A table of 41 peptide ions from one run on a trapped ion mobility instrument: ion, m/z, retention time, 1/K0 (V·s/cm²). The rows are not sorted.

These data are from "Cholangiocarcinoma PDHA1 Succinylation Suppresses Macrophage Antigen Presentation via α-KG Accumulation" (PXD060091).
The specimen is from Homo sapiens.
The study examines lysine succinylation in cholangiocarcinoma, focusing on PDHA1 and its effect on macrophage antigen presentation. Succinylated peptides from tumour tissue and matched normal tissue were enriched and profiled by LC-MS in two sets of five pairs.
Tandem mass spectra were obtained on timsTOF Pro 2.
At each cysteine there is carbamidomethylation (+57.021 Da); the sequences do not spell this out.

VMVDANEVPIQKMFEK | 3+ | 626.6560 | 41.5 min | 0.878
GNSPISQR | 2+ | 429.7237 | 6.0 min | 0.779
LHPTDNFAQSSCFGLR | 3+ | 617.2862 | 29.8 min | 0.829
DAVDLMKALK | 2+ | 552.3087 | 35.5 min | 0.880
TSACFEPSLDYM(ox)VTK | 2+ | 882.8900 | 33.4 min | 1.070
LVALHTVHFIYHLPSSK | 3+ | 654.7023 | 33.0 min | 0.932
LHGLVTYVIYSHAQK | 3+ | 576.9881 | 28.7 min | 0.877
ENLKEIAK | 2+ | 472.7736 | 7.7 min | 0.811
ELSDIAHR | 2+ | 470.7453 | 9.2 min | 0.812
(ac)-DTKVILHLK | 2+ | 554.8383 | 24.0 min | 0.910
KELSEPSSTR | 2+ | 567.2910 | 5.6 min | 0.882
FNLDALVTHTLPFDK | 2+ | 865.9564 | 53.1 min | 1.146
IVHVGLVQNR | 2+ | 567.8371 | 16.1 min | 0.907
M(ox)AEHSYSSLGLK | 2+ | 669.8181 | 14.1 min | 0.971
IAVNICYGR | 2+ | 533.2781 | 25.3 min | 0.841
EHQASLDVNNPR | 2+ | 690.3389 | 8.3 min | 0.950
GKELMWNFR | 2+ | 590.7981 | 29.8 min | 0.918
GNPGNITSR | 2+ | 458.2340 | 6.2 min | 0.784
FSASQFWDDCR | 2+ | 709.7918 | 36.4 min | 0.949
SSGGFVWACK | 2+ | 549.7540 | 26.3 min | 0.846
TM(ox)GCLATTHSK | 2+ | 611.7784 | 4.9 min | 0.932
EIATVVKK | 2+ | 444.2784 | 7.1 min | 0.801
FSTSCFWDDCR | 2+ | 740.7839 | 34.7 min | 0.966
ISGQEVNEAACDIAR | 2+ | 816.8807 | 23.2 min | 1.029
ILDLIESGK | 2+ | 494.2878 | 32.0 min | 0.818
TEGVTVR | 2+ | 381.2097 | 6.8 min | 0.748
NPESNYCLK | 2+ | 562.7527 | 11.3 min | 0.875
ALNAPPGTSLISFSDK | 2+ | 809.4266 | 40.9 min | 1.044
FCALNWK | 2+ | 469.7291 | 30.1 min | 0.809
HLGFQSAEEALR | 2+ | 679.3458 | 25.1 min | 0.998
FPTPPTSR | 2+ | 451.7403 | 12.9 min | 0.784
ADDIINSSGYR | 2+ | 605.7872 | 17.8 min | 0.873
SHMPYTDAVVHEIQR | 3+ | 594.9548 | 25.1 min | 0.881
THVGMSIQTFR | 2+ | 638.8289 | 22.2 min | 0.932
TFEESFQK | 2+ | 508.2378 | 15.9 min | 0.823
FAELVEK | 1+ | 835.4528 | 16.8 min | 1.098
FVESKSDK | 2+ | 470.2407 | 8.2 min | 0.817
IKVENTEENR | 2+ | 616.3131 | 5.8 min | 0.925
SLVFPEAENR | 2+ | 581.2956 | 27.2 min | 0.884
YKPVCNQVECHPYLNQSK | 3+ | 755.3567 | 13.6 min | 0.936
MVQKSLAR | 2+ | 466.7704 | 14.0 min | 0.830